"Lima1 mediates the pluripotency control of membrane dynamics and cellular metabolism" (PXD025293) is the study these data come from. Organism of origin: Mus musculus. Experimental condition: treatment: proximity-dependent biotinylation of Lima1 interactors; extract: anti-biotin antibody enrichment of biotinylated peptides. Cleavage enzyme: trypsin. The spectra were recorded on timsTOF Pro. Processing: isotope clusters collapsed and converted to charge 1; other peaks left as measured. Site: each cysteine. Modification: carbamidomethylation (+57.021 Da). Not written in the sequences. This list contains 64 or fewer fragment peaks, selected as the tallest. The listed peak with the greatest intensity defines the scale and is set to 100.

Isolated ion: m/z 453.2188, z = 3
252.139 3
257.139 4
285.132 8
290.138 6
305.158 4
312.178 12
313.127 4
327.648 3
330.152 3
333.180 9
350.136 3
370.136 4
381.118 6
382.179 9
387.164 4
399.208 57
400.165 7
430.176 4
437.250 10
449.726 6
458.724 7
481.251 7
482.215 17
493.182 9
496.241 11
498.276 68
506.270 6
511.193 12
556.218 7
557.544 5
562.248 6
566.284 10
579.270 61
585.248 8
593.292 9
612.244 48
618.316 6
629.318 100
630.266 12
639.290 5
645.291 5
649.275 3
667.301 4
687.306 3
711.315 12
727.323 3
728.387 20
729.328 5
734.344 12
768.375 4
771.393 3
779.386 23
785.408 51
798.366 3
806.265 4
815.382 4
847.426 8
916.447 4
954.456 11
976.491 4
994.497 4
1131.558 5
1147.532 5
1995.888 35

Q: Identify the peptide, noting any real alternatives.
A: QSNGWGVMVSHR (0.99)

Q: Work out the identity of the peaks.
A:
mz,ion
312.178,y(2)
399.208,y(3)
498.276,y(4)
629.318,y(5)
728.387,y(6)
785.408,y(7)
387.164,b(4)
630.266,b(6)
729.328,b(7)
382.179,y(3)-17
481.251,y(4)-17
768.375,y(7)-17
954.456,y(8)-17
370.136,b(4)-17
556.218,b(5)-17
612.244,b(6)-18
711.315,b(7)-18